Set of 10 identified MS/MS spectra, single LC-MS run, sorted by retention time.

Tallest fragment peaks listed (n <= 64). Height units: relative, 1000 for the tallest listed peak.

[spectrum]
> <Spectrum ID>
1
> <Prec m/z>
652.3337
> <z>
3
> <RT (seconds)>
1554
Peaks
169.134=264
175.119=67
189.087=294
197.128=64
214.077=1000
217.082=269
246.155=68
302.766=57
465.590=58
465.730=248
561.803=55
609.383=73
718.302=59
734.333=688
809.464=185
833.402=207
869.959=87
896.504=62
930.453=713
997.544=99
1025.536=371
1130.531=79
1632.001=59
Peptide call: SEAGRKPVAEPVTEEEAR
Assignment confidence: high, 90%
Next best: -
Mods: none
Theoretical neutral mass: 1953.9756 Da
Order not shown by the fragments: S1-E2, A3-V8, T13-E16
Explained peaks: 930.453 = y8, 734.333 = y6, 1025.536 = b10, 189.087 = a2, 217.082 = b2, 169.134 = int(PV-CO), 465.730 = y8^2, 833.402 = y7, 997.544 = a10, 869.959 = y16^2, 1130.531 = y10, 246.155 = y2, 175.119 = y1, 197.128 = int(PV), 896.504 = b9, 561.803 = b11^2

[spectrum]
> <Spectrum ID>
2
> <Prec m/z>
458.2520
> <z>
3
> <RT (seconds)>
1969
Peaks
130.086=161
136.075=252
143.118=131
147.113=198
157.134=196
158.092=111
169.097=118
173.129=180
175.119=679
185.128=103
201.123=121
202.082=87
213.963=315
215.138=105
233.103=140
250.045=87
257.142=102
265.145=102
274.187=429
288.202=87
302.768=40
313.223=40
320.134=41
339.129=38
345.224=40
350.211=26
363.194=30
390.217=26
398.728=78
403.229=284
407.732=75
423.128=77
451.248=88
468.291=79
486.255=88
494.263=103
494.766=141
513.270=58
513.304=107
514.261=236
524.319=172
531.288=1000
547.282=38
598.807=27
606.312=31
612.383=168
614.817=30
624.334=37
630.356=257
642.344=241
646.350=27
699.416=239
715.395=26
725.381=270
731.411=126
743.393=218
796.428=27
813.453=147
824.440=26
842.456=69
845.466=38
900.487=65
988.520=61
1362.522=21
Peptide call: KALEAETVQEVR
Assignment confidence: very high, 99%
Next best: -
Mods: none
Theoretical neutral mass: 1371.7358 Da
Order not shown by the fragments: K1-L3, E4-A5
Explained peaks: 531.288 = y4, 175.119 = y1, 274.187 = y2, 403.229 = y3, 725.381 = b7-H2O, 630.356 = y5, 642.344 = b6, 514.261 = y4-NH3, 743.393 = b7, 157.134 = int(AL-CO), 173.129 = int(TV-CO), 201.123 = int(TV), 158.092 = y1-NH3, 513.304 = b5, 185.128 = int(AL), 257.142 = y4-H2O^2, 842.456 = b8, 313.223 = b3, 624.334 = b6-H2O, 363.194 = b7-H2O^2, 715.395 = a7

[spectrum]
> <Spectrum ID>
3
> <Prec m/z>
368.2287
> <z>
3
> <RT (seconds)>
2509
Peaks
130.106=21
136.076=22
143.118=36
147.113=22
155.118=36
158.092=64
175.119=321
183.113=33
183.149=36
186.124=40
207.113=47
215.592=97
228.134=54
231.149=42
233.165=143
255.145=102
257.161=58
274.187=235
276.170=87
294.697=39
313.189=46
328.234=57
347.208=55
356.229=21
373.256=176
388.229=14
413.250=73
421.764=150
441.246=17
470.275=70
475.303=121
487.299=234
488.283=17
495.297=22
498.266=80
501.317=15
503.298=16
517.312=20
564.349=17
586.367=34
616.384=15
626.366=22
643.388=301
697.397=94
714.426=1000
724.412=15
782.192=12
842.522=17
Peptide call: LFKAGVNVVR
Assignment confidence: very high, 99%
Next best: -
Mods: none
Theoretical neutral mass: 1101.6659 Da
Order not shown by the fragments: none
Explained peaks: 714.426 = y7, 175.119 = y1, 643.388 = y6, 274.187 = y2, 487.299 = y4, 373.256 = y3, 421.764 = y8^2, 233.165 = a2, 697.397 = y7-NH3, 276.170 = int(FK), 413.250 = y8-NH3^2, 470.275 = y4-NH3, 158.092 = y1-NH3, 257.161 = y2-NH3, 347.208 = int(FKA), 228.134 = int(AGV), 313.189 = int(VNV), 186.124 = b3-H2O^2, 586.367 = y5, 495.297 = y9^2, 626.366 = y6-NH3, 356.229 = y3-NH3, 517.312 = b5, 842.522 = y8, 616.384 = b6

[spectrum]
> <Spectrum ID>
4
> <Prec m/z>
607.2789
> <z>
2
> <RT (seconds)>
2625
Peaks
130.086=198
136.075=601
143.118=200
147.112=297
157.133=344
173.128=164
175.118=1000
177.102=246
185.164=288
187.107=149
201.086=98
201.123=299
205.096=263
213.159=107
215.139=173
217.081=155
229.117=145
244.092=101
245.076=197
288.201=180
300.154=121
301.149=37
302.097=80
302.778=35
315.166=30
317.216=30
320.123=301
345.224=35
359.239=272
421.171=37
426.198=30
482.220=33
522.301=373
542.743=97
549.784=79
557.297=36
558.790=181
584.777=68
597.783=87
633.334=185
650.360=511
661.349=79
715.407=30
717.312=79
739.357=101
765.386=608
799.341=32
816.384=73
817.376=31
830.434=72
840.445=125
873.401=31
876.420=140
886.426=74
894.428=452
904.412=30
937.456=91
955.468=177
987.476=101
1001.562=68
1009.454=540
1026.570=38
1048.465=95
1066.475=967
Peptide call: FGDEDQYALR
Assignment confidence: very high, 99%
Next best: -
Mods: none
Theoretical neutral mass: 1212.5411 Da
Order not shown by the fragments: none
Explained peaks: 175.118 = y1, 1066.475 = y9, 765.386 = y6, 136.075 = imm(Y), 1009.454 = y8, 650.360 = y5, 894.428 = y7, 522.301 = y4, 320.123 = b3, 359.239 = y3, 205.096 = b2, 177.102 = a2, 245.076 = int(DE), 633.334 = y5-NH3, 288.201 = y2, 217.081 = int(DE-CO), 876.420 = y7-H2O, 244.092 = int(DQ), 1048.465 = y9-H2O, 302.097 = int(GDE)

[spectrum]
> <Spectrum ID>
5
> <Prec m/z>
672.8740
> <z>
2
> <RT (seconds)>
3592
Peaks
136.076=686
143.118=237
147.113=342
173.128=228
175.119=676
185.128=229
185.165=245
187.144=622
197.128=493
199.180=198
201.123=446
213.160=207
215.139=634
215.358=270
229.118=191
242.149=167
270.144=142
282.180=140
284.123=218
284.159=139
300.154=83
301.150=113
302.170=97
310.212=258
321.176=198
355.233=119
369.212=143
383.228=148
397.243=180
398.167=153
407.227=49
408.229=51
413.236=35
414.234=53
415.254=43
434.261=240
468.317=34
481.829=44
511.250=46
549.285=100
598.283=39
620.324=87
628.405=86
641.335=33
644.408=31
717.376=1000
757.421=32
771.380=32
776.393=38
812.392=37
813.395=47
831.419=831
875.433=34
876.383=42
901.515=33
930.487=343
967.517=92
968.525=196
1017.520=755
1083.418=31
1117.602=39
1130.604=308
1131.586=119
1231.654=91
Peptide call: LTLSVNPADISSK
Assignment confidence: very high, 99%
Next best: -
Mods: none
Theoretical neutral mass: 1343.7296 Da
Order not shown by the fragments: none
Explained peaks: 717.376 = y7, 831.419 = y8, 1017.520 = y10, 215.139 = b2, 187.144 = a2, 197.128 = b2-H2O, 201.123 = int(LS), 930.487 = y9, 147.113 = y1, 1130.604 = y11, 310.212 = b3-H2O, 434.261 = y4, 173.128 = int(LS-CO), 284.123 = int(PAD), 321.176 = y3, 229.118 = int(DI), 397.243 = b4-H2O, 398.167 = int(NPAD), 284.159 = int(TLS-H2O), 301.150 = int(SVN), 549.285 = y5, 302.170 = int(TLS), 1231.654 = y12, 620.324 = y6, 300.154 = int(ADI), 414.234 = int(LSVN), 415.254 = b4

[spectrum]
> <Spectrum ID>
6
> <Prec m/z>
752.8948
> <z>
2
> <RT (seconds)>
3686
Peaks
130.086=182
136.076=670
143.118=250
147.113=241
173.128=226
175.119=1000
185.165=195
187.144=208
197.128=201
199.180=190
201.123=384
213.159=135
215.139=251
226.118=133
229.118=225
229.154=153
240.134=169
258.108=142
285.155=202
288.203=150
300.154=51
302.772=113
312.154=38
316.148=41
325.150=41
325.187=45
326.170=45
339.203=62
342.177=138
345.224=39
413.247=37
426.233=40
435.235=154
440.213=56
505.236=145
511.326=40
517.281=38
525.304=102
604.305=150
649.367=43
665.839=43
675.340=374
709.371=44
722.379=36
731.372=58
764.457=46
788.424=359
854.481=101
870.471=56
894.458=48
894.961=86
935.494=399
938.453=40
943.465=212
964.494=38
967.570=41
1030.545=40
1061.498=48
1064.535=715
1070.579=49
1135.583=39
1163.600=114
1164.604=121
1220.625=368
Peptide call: GVQGVEFIAVNTDR
Assignment confidence: very high, 99%
Next best: -
Mods: none
Theoretical neutral mass: 1503.7682 Da
Order not shown by the fragments: G1-Q3, N11-D13
Explained peaks: 175.119 = y1, 1064.535 = y9, 935.494 = y8, 675.340 = y6, 1220.625 = y11, 788.424 = y7, 285.155 = b3, 604.305 = y5, 505.236 = y4, 342.177 = b4, 1164.604 = y10 iso1, 1163.600 = y10, 665.839 = y12-H2O^2, 325.150 = b4-NH3

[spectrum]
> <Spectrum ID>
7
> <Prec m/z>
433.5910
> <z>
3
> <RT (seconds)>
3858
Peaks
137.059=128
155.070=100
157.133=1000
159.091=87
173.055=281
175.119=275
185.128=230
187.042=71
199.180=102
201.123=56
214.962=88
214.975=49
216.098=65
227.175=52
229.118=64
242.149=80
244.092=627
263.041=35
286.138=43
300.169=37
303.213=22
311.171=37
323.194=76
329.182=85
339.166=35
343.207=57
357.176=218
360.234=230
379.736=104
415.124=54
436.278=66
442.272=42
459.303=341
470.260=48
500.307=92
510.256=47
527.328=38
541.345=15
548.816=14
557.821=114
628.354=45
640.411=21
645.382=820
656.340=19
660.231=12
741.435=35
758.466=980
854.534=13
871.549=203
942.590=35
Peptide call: ALDGAILWVGKR
Assignment confidence: very high, 99%
Next best: -
Mods: none
Theoretical neutral mass: 1297.7507 Da
Order not shown by the fragments: A1-L2
Explained peaks: 157.133 = a2, 758.466 = y6, 645.382 = y5, 244.092 = int(DGA), 459.303 = y4, 173.055 = int(DG), 175.119 = y1, 185.128 = b2, 360.234 = y3, 357.176 = b4, 871.549 = y7, 557.821 = y10^2, 379.736 = y6^2, 199.180 = int(IL-CO), 500.307 = y9^2, 159.091 = imm(W), 329.182 = a4, 242.149 = int(GAI), 323.194 = y5^2, 436.278 = y7^2, 229.118 = int(LD), 343.207 = y3-NH3, 201.123 = int(LD-CO), 227.175 = int(IL), 628.354 = y5-NH3, 286.138 = int(LDG), 442.272 = y4-NH3, 300.169 = int(LW), 339.166 = b4-H2O, 741.435 = y6-NH3, 942.590 = y8, 303.213 = y2, 548.816 = y10-H2O^2

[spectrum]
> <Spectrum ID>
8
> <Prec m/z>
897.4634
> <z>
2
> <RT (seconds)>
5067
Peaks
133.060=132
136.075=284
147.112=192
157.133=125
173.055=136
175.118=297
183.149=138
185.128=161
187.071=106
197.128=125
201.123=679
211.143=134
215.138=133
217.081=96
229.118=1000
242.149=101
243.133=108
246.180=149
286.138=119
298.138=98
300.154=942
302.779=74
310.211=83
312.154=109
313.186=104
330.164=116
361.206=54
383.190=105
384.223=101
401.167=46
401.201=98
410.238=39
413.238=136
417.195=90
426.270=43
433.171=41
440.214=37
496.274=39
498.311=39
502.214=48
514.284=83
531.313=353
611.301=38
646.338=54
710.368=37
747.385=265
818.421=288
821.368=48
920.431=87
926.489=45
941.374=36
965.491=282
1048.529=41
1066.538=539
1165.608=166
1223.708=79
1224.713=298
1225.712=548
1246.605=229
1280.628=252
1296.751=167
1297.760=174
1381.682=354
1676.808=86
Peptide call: DLALTDVTFATDGLDVK
Assignment confidence: very high, 99%
Next best: -
Mods: none
Theoretical neutral mass: 1792.9095 Da
Order not shown by the fragments: D1-L2, G13-L14
Explained peaks: 229.118 = b2, 300.154 = b3, 201.123 = a2, 1066.538 = y10, 1381.682 = y13, 531.313 = y5, 818.421 = y8, 965.491 = y9, 747.385 = y7, 1280.628 = y12, 147.112 = y1, 1165.608 = y11, 185.128 = int(LA), 246.180 = y2, 413.238 = b4, 173.055 = int(DG), 215.138 = int(LT), 157.133 = int(LA-CO), 197.128 = int(LT-H2O), 286.138 = int(DGL), 330.164 = int(LTD), 312.154 = int(LTD-H2O), 401.201 = y8-NH3^2, 217.081 = int(TD), 417.195 = int(TDVT), 514.284 = b5, 646.338 = y6, 361.206 = y3, 401.167 = int(DGLD), 1048.529 = y10-H2O, 496.274 = b5-H2O, 611.301 = b6-H2O, 710.368 = b7-H2O

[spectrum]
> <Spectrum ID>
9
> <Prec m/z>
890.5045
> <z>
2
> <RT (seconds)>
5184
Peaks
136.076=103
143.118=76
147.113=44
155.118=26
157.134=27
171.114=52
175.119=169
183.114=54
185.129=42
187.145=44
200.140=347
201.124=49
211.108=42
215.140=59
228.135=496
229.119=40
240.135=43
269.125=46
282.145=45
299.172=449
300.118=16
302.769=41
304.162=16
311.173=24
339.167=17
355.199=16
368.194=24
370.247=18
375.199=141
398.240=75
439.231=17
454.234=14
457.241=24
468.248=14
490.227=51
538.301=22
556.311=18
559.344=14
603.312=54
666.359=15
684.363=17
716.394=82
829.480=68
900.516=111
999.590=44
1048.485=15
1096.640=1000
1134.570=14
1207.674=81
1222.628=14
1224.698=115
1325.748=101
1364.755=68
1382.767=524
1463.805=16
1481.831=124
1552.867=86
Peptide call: NIAVGTQPVALLLDAER
Assignment confidence: very high, 99%
Next best: -
Mods: none
Theoretical neutral mass: 1778.9890 Da
Order not shown by the fragments: N1-I2
Explained peaks: 1096.640 = y10, 1382.767 = y13, 228.135 = b2, 299.172 = b3, 200.140 = a2, 175.119 = y1, 375.199 = y3, 1481.831 = y14, 1224.698 = y11, 900.516 = y8, 1325.748 = y12, 1552.867 = y15, 716.394 = y6, 1207.674 = y11-NH3, 143.118 = int(AV-CO), 398.240 = b4, 829.480 = y7, 1364.755 = y13-H2O, 603.312 = y5, 171.114 = int(AV), 490.227 = y4, 201.124 = int(LD-CO), 282.145 = b3-NH3, 999.590 = y9, 185.129 = int(IA), 211.108 = b2-NH3, 229.119 = int(LD), 157.134 = int(IA-CO), 538.301 = b6-H2O, 556.311 = b6, 370.247 = a4, 684.363 = b7, 304.162 = y2, 666.359 = b7-H2O

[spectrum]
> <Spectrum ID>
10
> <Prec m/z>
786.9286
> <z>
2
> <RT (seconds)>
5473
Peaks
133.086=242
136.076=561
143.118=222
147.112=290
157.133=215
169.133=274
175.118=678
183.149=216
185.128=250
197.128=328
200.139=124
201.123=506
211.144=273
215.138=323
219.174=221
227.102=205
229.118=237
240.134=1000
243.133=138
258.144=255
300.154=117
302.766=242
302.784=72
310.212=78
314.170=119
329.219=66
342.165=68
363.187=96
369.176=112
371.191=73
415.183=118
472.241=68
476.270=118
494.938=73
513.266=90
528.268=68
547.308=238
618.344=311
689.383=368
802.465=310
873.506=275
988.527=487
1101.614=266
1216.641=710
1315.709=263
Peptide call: GTVVDIDALAAALESK
Assignment confidence: very high, 99%
Next best: -
Mods: none
Theoretical neutral mass: 1571.8407 Da
Order not shown by the fragments: G1-V3, E14-S15
Explained peaks: 240.134 = b3-H2O, 1216.641 = y12, 201.123 = int(TV), 988.527 = y10, 689.383 = y7, 215.138 = int(LE-CO), 618.344 = y6, 802.465 = y8, 147.112 = y1, 873.506 = y9, 1101.614 = y11, 1315.709 = y13, 258.144 = b3, 185.128 = int(AL), 547.308 = y5, 229.118 = int(DI), 157.133 = int(AL-CO), 243.133 = int(LE), 314.170 = int(VVD), 415.183 = int(DIDA), 476.270 = y4, 300.154 = int(IDA), 363.187 = y3, 371.191 = int(DALA), 472.241 = b5

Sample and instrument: Proteins were cut into peptides with trypsin. The measurements were made on Q Exactive.